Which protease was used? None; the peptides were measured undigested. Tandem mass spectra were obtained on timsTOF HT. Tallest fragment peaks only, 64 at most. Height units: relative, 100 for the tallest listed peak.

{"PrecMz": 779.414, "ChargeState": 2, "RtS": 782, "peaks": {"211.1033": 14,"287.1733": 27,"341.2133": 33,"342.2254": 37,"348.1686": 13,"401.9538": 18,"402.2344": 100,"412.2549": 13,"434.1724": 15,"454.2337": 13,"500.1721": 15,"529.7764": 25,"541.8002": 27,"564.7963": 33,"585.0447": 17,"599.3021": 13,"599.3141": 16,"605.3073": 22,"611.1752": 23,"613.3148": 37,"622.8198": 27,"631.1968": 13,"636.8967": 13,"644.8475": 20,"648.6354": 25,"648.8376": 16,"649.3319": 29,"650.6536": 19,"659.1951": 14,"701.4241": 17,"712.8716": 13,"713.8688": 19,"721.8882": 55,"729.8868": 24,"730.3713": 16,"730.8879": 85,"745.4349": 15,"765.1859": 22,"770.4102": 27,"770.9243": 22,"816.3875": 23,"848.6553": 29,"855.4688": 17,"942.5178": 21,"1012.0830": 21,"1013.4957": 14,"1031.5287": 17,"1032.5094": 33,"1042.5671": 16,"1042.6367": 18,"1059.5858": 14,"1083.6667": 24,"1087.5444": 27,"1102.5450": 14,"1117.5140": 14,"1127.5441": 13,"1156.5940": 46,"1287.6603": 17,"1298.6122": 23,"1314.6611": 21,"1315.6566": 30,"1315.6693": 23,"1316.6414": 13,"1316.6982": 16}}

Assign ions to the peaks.
ion	m/z
internal SAK	287.1733
b3	341.2133
y4	402.2344
b4	412.2549
y6-17	599.3021
b12-18^2	613.3148
b13-18^2	648.8376
b14-18^2	712.8716
b14^2	721.8882
y14^2	729.8868
precursor-18^2	770.4102
b8	855.4688
b11	1156.5940
b13	1314.6611
b13 13C	1315.6566
b13 13C	1315.6693

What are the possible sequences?
VQLAGTRESVDSAKP (very high, 99%)

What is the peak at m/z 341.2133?
You are looking at b3 at m/z 341.2133, which corresponds to the first 3 residues (VQL), charge 1+.

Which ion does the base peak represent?
For m/z 402.2344, the assignment is y4: the last 4 residues (SAKP), charge 1+.